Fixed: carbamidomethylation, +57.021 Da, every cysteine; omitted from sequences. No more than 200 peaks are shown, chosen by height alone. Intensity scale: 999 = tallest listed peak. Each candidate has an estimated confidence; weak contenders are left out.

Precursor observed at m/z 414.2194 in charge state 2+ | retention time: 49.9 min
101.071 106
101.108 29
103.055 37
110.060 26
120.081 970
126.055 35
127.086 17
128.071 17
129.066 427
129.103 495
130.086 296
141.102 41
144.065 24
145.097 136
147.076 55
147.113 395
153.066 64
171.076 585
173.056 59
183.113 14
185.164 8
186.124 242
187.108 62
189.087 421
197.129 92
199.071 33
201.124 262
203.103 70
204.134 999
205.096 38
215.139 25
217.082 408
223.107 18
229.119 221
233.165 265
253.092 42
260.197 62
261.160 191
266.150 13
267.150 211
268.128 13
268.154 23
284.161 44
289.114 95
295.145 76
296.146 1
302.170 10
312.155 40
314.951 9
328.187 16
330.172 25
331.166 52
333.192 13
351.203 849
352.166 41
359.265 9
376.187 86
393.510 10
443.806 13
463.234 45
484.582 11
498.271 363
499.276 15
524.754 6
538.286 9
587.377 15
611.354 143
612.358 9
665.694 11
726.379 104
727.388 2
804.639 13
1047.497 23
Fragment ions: 147.113 = y1; 204.134 = y2; 351.203 = y3; 498.271 = y4; 611.354 = y5; 726.379 = y6; 217.082 = b2; 129.103 = y1-H2O; 130.086 = y1-NH3; 186.124 = y2-H2O; 187.108 = y2-NH3; 333.192 = y3-H2O; 199.071 = b2-H2O; 312.155 = b3-H2O; 189.087 = a2; 302.170 = a3; 201.124 = internal DL-CO; 205.096 = internal FG; 229.119 = internal DL; 233.165 = internal LF-CO; 261.160 = internal LF; 267.150 = internal FF-CO; 295.145 = internal FF; 352.166 = internal FFG; 376.187 = internal DLF; 101.108 = imm(K); 120.081 = imm(F); 268.154 = internal FF-CO isotope; 296.146 = internal FF isotope; 499.276 = y4 isotope; 612.358 = y5 isotope; 727.388 = y6 isotope
Plausible peptides:
- TDLFFGK	firm, 99%
Mods: none | Elemental formula: C40H58N8O11 | Calculated monoisotopic mass: 826.4225 Da | Error: +2.1 ppm | Share of listed intensity explained: 75% | Cleavages seen: 6 of 6 | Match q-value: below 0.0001 | Source protein: Lipoprotein (TPHV1_20210, A0A0B7GT70)

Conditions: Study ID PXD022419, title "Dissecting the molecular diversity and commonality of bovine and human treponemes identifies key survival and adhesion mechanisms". Proteins were cut into peptides with trypsin. Instrument | Q Exactive.